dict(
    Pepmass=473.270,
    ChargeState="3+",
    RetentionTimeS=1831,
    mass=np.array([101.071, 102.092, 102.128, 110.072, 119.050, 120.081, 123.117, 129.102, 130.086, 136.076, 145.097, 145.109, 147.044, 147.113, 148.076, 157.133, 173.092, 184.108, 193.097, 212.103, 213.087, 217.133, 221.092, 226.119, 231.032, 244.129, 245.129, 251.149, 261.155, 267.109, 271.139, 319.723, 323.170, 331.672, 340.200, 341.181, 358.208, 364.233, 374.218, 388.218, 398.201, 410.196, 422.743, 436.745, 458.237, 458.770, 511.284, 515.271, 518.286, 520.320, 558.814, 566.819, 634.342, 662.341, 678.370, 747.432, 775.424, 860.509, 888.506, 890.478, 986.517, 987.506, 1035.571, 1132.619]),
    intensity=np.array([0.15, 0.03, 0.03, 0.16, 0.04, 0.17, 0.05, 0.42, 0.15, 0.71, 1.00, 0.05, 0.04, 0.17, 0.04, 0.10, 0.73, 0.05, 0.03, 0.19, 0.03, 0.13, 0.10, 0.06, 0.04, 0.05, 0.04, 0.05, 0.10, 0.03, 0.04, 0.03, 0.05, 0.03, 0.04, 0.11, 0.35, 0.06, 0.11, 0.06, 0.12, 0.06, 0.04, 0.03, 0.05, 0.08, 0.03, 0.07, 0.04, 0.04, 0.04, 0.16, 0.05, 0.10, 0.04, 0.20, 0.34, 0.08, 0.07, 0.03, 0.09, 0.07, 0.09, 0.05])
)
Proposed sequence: TALPFNRFLPNK
Estimated probability: 99%
Also possible: none found
Modifications: none; Molecular formula: C67H104N18O16; Monoisotopic mass: 1416.7878 Da; Bonds covered: 7 of 11; Residues whose order the peaks leave open: T1-A2, N6-L9
Annotation: 147.113 (y1) | 261.155 (y2) | 358.208 (y3) | 888.506 (y7) | 1035.571 (y8) | 518.286 (y8^2) | 1132.619 (y9) | 566.819 (y9^2) | 173.092 (b2) | 129.102 (y1-18) | 130.086 (y1-17) | 244.129 (y2-17) | 340.200 (y3-18) | 341.181 (y3-17) | 145.097 (a2) | 184.108 (int PN-28) | 212.103 (int PN) | 217.133 (int PF-28) | 245.129 (int PF) | 515.271 (int PFNR) | 662.341 (int PFNRF) | 775.424 (int PFNRFL) | 120.081 (imm(F))

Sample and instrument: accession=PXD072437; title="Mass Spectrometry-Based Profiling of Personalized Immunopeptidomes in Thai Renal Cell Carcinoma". Species of origin: Homo sapiens. Sample details: material: kidney tumour tissue; clinical group: renal cell carcinoma; extract: HLA class I immunopeptides (W6/32 immunoprecipitation); fraction: 6. Peptides analyzed as is, no protease digest. Acquisition instrument: Q Exactive HF.